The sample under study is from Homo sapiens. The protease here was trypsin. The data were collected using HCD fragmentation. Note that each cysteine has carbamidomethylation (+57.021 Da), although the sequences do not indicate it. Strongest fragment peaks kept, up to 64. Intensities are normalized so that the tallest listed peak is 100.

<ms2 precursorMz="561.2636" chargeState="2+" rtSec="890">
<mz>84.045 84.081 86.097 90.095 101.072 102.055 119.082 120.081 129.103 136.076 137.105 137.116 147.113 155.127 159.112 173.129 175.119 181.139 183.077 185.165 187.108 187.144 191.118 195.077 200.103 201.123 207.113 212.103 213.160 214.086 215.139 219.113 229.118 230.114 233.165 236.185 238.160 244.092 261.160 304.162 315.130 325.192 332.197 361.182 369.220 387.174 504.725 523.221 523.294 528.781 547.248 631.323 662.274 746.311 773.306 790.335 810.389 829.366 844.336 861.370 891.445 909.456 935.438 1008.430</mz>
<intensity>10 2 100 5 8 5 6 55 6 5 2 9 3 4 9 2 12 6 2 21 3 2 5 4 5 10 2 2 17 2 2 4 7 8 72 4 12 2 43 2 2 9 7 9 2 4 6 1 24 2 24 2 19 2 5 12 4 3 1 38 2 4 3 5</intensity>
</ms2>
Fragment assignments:
immonium E-H2O 84.045
immonium L/I 86.097
immonium Q 101.072
immonium E 102.055
immonium F 120.081
y1 175.119
internal FA-CO 191.118
internal AQ 200.103
internal FA 219.113
a2 233.165
internal QD 244.092
b2 261.160
y2 304.162
internal AQD 315.130
b3 332.197
y3 361.182
y9²⁺ 504.725
y5 547.248
y6 662.274
y7-NH3 773.306
y7 790.335
y8-NH3 844.336
y8 861.370
y9 1008.430
Best candidate: IFAQDGEGQ[Deamidated]R, probability 99%
PTMs: deamidation on Q9 | Monoisotopic mass: 1120.5149 Da | Share of listed intensity explained: 68% | Bond coverage: 8 of 9 | Measured neutral mass: 1120.513 Da